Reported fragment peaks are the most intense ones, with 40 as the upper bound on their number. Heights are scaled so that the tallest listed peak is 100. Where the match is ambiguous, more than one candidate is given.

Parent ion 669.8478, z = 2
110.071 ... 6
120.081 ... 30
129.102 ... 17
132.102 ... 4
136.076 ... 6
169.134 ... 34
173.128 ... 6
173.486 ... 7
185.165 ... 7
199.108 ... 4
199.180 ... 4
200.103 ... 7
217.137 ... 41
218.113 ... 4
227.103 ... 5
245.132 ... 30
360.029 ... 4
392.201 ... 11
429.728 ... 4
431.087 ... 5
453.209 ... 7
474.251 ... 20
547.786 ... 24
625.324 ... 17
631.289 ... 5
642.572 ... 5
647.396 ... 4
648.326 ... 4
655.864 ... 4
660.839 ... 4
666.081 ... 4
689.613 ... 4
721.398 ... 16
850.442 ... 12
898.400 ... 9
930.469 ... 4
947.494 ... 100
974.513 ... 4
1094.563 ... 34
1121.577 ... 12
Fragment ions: 218.113 = y2+, 721.398 = y6+, 850.442 = y7+, 947.494 = y8+, 474.251 = y8++, 1094.563 = y9+, 547.786 = y9++, 245.132 = b2+, 392.201 = b3+, 974.513 = b8+, 1121.577 = b9+, 625.324 = b10++, 200.103 = y2-H2O+, 930.469 = y8-NH3+, 217.137 = a2+, 660.839 = parent-H2O++, 199.108 = int. PE-CO, 227.103 = int. PE, 120.081 = immonium F
Match: LMFPESRIFQA - high, 99%
Elemental formula: C62H95N15O16S; Precursor error: +0.6 ppm; Matched intensity: 72%; Backbone bonds with an ion: 7 of 10; Source protein: Exocyst complex component 8 (EXOC8, Q8IYI6); Precursor neutral mass: 1337.681 Da

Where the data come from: This sample is of Homo sapiens origin. Conditions of this sample: run type: fraction series; strain: SK-N-MC expressing HLA-A*02:01; material: cells; health: Ewing sarcoma; treatment: interferon gamma; dose: 100 IU/mL; time: 24 h; extract: HLA class I peptides (bb7.2 immunoprecipitation); fraction: 1. Digestion protocol: none (no protease). Instrument and fragmentation method: Orbitrap Fusion, HCD.